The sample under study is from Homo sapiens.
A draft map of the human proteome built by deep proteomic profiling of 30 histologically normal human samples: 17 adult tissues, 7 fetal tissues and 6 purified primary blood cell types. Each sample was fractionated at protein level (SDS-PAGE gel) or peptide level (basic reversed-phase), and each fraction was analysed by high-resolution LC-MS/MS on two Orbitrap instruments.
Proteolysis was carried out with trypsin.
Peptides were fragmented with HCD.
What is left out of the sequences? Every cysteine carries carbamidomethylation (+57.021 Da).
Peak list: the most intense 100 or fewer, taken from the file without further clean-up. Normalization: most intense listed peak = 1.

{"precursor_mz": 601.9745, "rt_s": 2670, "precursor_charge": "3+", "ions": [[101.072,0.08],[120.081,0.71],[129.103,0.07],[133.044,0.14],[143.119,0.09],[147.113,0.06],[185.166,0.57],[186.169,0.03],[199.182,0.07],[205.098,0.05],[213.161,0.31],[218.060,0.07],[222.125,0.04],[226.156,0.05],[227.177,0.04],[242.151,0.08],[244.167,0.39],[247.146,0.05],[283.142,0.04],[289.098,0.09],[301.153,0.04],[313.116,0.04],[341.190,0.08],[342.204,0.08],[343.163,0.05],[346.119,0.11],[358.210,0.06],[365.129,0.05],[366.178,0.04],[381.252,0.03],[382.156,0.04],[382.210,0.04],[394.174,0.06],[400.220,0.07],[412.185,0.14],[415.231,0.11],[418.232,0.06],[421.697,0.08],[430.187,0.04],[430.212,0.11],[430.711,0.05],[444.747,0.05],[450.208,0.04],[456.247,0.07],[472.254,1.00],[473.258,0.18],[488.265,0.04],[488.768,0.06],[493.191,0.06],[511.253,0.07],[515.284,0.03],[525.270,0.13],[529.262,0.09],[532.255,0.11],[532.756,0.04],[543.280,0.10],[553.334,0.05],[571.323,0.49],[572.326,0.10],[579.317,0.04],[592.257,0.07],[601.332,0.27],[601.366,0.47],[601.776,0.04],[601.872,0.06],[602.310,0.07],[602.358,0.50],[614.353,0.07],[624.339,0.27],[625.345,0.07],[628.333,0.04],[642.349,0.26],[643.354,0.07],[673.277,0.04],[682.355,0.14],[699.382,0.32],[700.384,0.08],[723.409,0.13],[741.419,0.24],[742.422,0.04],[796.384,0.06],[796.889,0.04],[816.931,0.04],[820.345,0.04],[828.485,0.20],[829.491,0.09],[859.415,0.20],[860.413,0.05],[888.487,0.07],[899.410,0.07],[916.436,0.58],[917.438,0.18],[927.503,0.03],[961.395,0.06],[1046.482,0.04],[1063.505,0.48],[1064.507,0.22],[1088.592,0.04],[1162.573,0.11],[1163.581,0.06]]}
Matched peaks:
101.072: imm(Q)
120.081: imm(F)
129.103: y1-H2O
133.044: imm(C(cam))
147.113: y1
185.166: a2
186.169: a2 isotope
205.098: int FG
213.161: b2
218.060: int GC
226.156: y2-H2O
244.167: y2
247.146: int VF
289.098: int CQ
301.153: int GGSV
342.204: b3
343.163: int VEGG
346.119: int GCQ
358.210: y3
365.129: int FGC
415.231: y4
421.697: y8-NH3^2
430.212: y8^2
430.711: y8^2 isotope
450.208: y9-NH3^2
456.247: b5
472.254: y5
473.258: y5 isotope
493.191: int FGCQ
515.284: a6
525.270: b6-H2O
532.255: y10^2
532.756: y10^2 isotope
543.280: b6
571.323: y6
572.326: y6 isotope
614.353: a7
624.339: b7-H2O
625.345: b7-H2O isotope
642.349: b7
643.354: b7 isotope
682.355: y7-NH3
699.382: y7
700.384: y7 isotope
723.409: b8-H2O
741.419: b8
742.422: b8 isotope
796.384: y16^2
796.889: y16^2 isotope
859.415: y8
860.413: y8 isotope
888.487: b9
899.410: y9-NH3
916.436: y9
917.438: y9 isotope
927.503: b10-H2O
1046.482: y10-NH3
1063.505: y10
1064.507: y10 isotope
1162.573: y11
1163.581: y11 isotope
Proposed sequence: LVEGGSVVFGCQVGGNPK (99%)
Mods: only the fixed ones
Share of listed intensity explained: 74%
Bond coverage: 15 of 17
Source protein: Titin (TTN, Q8WZ42)
Position in protein: 1093-1110
Species: Homo sapiens
Neutral mass: 1802.902 Da
Residues the ladder does not order: L1-V2